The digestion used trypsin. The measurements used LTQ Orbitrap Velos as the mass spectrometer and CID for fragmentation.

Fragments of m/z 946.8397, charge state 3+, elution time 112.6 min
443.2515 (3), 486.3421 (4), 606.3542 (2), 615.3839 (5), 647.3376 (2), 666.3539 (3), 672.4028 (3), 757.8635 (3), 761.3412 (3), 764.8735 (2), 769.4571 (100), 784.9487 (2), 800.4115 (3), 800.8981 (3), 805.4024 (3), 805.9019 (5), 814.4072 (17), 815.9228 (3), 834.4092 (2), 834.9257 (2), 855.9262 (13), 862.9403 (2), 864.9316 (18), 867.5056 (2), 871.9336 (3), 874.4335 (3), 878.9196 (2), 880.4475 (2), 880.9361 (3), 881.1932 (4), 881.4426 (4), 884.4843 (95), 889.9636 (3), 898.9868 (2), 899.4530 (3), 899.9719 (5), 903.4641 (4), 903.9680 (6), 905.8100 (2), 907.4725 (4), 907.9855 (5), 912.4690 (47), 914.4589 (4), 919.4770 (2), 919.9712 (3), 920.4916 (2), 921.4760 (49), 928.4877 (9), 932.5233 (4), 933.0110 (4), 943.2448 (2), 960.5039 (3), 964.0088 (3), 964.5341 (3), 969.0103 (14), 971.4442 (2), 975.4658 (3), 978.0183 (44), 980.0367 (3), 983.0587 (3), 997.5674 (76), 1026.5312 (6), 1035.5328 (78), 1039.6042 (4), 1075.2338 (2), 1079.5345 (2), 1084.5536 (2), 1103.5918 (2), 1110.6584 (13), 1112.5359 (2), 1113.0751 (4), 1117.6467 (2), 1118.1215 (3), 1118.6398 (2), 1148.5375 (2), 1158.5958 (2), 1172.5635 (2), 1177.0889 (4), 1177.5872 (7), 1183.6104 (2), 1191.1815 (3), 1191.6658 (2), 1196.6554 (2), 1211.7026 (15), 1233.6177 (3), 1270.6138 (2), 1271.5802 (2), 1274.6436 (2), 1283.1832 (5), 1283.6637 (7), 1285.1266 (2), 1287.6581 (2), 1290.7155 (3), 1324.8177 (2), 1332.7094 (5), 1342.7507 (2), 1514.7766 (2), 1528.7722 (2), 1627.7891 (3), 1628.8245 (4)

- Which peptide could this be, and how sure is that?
  1. GVDGEFGVLTGHTPFITLLDPGELVVR | 99%

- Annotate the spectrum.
  * 443.25 = TLLD internal
* 486.34 = y4
* 606.35 = y11++
* 615.38 = y5
* 672.40 = y6
* 757.86 = b15++
* 761.34 = b8
* 769.46 = y7
* 784.95 = y14++
* 805.40 = b16-H2O++
* 805.90 = b16-H2O++ isotope
* 814.41 = b16++
* 855.93 = b17-H2O++
* 864.93 = b17++
* 874.43 = b9
* 884.48 = y8
* 912.47 = b18-H2O++
* 921.48 = b18++
* 932.52 = y17++
* 969.01 = b19-H2O++
* 975.47 = b10
* 978.02 = b19++
* 983.06 = y18++
* 997.57 = y9
* 1026.53 = b20-H2O++
* 1035.53 = b20++
* 1039.60 = y19++
* 1110.66 = y10
* 1117.65 = y21++
* 1177.09 = b23++
* 1177.59 = b23++ isotope
* 1191.18 = y22++
* 1211.70 = y11
* 1233.62 = b24++
* 1270.61 = b13
* 1283.18 = b25++
* 1332.71 = b26++
* 1627.79 = b16

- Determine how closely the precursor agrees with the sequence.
  The deviation from the calculated m/z of 946.8394 is +0.3 ppm.